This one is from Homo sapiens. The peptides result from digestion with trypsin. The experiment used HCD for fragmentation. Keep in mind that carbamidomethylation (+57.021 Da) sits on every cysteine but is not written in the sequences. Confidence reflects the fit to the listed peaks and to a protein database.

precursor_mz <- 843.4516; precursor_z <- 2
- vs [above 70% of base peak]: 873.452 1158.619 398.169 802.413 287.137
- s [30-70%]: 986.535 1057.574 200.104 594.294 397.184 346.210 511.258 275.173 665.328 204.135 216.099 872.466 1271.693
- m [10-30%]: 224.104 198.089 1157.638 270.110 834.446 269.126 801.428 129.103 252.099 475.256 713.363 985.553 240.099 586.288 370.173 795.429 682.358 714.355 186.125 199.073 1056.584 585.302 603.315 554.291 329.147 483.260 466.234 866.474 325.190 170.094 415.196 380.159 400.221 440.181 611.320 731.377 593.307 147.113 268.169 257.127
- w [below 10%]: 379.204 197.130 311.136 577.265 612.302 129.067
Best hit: QSAQLTALAAQQQ(+0.98)AAGK
Match probability: 98%
Theoretical neutral mass: 1684.8744 Da | Error: +8.4 ppm | Bonds covered: 15 of 16 | Source protein: Synapse-associated protein 1 (SYAP1, Q96A49) | Protein positions: 211-227 | Taxon: Homo sapiens | Measured neutral mass: 1684.889 Da | Residues the ladder does not order: Q1-S2
Fragment assignments: 147.113: y1; 204.135: y2; 275.173: y3; 346.210: y4; 475.256: y5; 603.315: y6; 731.377: y7; 802.413: y8; 873.452: y9; 986.535: y10; 1057.574: y11; 1158.619: y12; 1271.693: y13; 216.099: b2; 287.137: b3; 415.196: b4; 129.103: y1-H2O; 186.125: y2-H2O; 586.288: y6-NH3; 714.355: y7-NH3; 198.089: b2-H2O; 199.073: b2-NH3; 269.126: b3-H2O; 270.110: b3-NH3; 397.184: b4-H2O; 398.169: b4-NH3; 511.258: b5-NH3; 611.320: b6-H2O; 612.302: b6-NH3; 682.358: b7-H2O; 866.474: b9-H2O; 834.446: precursor-H2O 2+; 129.067: int AG; 200.104: int AQ; 257.127: int QQ; 329.147: int QQ(+0.98)A; 400.221: int SAQL